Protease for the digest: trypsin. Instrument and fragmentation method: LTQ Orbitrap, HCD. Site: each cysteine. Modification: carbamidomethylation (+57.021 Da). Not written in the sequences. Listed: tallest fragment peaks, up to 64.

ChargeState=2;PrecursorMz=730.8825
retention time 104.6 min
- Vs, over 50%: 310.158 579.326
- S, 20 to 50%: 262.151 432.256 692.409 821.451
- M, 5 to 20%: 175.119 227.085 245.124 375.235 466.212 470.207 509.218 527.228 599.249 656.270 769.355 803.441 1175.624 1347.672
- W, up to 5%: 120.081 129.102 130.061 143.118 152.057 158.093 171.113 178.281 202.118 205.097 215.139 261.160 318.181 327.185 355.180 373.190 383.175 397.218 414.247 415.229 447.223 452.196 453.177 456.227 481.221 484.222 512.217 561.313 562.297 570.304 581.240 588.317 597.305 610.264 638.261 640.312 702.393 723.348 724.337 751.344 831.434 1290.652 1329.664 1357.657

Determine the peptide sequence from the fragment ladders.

The precursor has m/z 730.8825 and charge 2+, which gives a neutral mass of 1459.750 Da.

y series from the C-terminal end, starting value H2O + H+ (19.018):
y1 175.119: +156.101 = R
y2 262.151: +87.032 = S
y3 375.235: +113.084 = L/I
y4 432.256: +57.021 = G
y5 579.326: +147.070 = F
y6 692.409: +113.083 = L/I
y7 821.451: +129.042 = E
y8 1175.624: +354.173 = K(+226.08)
y9 1290.652: +115.028 = D
y10 1347.672: +57.020 = G
MH+ minus the last y ion: 113.09 = L/I

Starting from a proton (1.007), the b series reads from the N-terminus:
b2 171.113: +170.106 = a gap that fits A + V, or G + L/I (order open)
b? 640.312: +469.199 = unidentified residues
b? 769.355: +129.043 = E

The peptide in the match is IGDK(+226.08)EIFGISR, at 1459.749 Da by calculation. Telling L from I takes more than these masses.

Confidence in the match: 0.90
Annotation:
120.081: immonium F
143.118: a2
158.093: y1-NH3
171.113: b2
175.119: y1
205.097: FG internal
245.124: y2-NH3
261.160: IF internal
262.151: y2
318.181: IFG internal
375.235: y3
414.247: y4-H2O
415.229: y4-NH3
432.256: y4
447.223: EIFG internal
456.227: K(+226.08)E-CO internal
466.212: K(+226.08)E-H2O internal
470.207: DK(+226.08) internal
484.222: K(+226.08)E internal
527.228: GDK(+226.08) internal
561.313: y5-H2O
562.297: y5-NH3
579.326: y5
581.240: DK(+226.08)E-H2O internal
588.317: y8++
597.305: K(+226.08)EI internal
599.249: DK(+226.08)E internal
640.312: b4
656.270: GDK(+226.08)E internal
692.409: y6
751.344: b5-H2O
769.355: b5
803.441: y7-H2O
821.451: y7
1175.624: y8
1290.652: y9
1329.664: y10-H2O
1347.672: y10